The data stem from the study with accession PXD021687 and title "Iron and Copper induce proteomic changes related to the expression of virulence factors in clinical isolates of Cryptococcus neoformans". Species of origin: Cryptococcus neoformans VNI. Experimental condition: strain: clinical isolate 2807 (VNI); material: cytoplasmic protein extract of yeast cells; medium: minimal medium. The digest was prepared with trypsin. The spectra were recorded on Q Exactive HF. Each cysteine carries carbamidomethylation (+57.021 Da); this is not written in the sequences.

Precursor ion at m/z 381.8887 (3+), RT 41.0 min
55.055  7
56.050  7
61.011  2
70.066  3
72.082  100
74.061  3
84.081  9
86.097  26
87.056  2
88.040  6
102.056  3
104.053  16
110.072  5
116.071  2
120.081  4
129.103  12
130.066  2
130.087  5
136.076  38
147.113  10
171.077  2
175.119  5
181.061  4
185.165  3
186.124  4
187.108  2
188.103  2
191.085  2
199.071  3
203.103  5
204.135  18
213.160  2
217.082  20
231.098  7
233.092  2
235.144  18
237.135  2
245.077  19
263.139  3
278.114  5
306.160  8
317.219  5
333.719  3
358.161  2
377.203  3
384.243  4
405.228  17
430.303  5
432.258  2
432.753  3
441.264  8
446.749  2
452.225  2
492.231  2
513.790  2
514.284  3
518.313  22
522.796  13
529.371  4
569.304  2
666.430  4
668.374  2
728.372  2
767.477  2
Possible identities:
1. VYNTHVLIGK (high)
Elemental formula: C53H86N14O14; Monoisotopic mass: 1142.6448 Da; Precursor mass error: -0.5 ppm; Share of listed intensity explained: 64%; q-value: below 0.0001; Protein match: Nit protein 1 (CNAG_03924, J9VLI0); Species: Cryptococcus neoformans; Measured neutral mass: 1142.644 Da; Residues whose order the peaks leave open: none
Interpreted peaks: 72.082 imm. V; 74.061 y1++; 84.081 imm. K-NH3; 86.097 imm. L/I; 87.056 imm. N; 110.072 imm. H; 129.103 y1-H2O; 130.087 y1-NH3; 136.076 imm. Y; 147.113 y1; 185.165 int VL-CO; 186.124 y2-H2O; 187.108 y2-NH3; 204.135 y2; 213.160 int VL; 235.144 a2; 237.135 int HV; 263.139 b2; 278.114 int YN; 317.219 y3; 333.719 y6++; 384.243 y7++; 430.303 y4; 432.258 y8-H2O++; 432.753 y8-NH3++; 441.264 y8++; 452.225 int NTHV; 513.790 y9-H2O++; 514.284 y9-NH3++; 522.796 y9++; 529.371 y5; 666.430 y6; 767.477 y7